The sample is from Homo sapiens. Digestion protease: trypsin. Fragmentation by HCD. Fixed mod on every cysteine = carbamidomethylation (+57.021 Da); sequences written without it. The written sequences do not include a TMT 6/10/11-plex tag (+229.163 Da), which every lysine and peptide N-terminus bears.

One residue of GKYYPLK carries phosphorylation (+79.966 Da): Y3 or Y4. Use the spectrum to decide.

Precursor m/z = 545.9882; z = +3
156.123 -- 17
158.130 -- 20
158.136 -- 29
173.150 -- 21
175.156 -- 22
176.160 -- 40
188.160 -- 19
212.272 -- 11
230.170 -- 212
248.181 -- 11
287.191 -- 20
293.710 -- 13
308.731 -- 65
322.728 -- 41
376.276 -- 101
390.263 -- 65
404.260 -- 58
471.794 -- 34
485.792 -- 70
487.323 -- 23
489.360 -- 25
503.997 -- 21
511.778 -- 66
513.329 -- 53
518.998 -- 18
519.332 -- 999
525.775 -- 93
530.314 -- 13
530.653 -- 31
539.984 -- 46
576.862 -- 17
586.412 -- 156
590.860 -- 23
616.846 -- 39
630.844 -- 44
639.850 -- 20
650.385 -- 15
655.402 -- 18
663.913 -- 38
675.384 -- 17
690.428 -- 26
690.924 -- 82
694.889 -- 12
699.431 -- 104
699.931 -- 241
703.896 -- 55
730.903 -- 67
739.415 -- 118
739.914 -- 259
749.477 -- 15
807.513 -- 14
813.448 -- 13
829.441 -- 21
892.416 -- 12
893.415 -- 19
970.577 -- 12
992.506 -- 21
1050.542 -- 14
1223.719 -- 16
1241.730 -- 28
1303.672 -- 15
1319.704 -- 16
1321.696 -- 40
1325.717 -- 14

The modification lies on Y4, hence GKYY[Phospho]PLK. The site that agrees with b3 2+ at 404.260, b3 at 807.513 and y4 at 829.441 is Y4 and not Y3.

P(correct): 0.98
Annotation:
| m/z | ion |
|---|---|
| 230.170 | whole tag |
| 586.412 | y3 |
| 376.276 | y1 |
| 525.775 | b4 2+ |
| 404.260 | b3 2+ |
| 513.329 | precursor-H3PO4 3+ |
| 539.984 | precursor-H2O 3+ |
| 630.844 | b6 2+ |
| 322.728 | b2 2+ |
| 489.360 | y2 |
| 992.506 | y5 |
| 829.441 | y4 |
| 287.191 | b1 |
| 675.384 | y6 2+ |
| 1050.542 | b4 |
| 807.513 | b3 |
| 293.710 | y3 2+ |